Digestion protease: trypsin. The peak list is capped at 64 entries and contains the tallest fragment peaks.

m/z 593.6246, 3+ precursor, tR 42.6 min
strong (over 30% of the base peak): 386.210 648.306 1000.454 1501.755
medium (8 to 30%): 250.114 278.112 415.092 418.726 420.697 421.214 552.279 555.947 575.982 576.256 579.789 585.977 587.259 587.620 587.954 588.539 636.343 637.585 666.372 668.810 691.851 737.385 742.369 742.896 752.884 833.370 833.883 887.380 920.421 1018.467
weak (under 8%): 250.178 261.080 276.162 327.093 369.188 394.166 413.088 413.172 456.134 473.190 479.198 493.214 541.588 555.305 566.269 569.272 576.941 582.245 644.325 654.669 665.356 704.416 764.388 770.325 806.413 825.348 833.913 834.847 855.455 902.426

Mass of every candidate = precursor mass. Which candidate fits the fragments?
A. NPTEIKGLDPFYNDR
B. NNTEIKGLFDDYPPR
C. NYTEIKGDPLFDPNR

Choose C, NYTEIKGDPLFDPNR. Count of matched b and y ions: 0 for A, 0 for B and 8 for C.

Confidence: 98%
Peak annotations: y3+ = 386.210, y5+ = 648.306, y10++ = 579.789, y11++ = 636.343, y13+ = 1501.755, b2+ = 278.112, b7+ = 806.413, b9+ = 1018.467, y3-NH3+ = 369.188, y7-NH3++ = 421.214, y12-H2O++ = 691.851, y13-H2O++ = 742.369, b9-H2O+ = 1000.454, a2+ = 250.114, precursor-H2O+++ = 587.620, precursor-NH3+++ = 587.954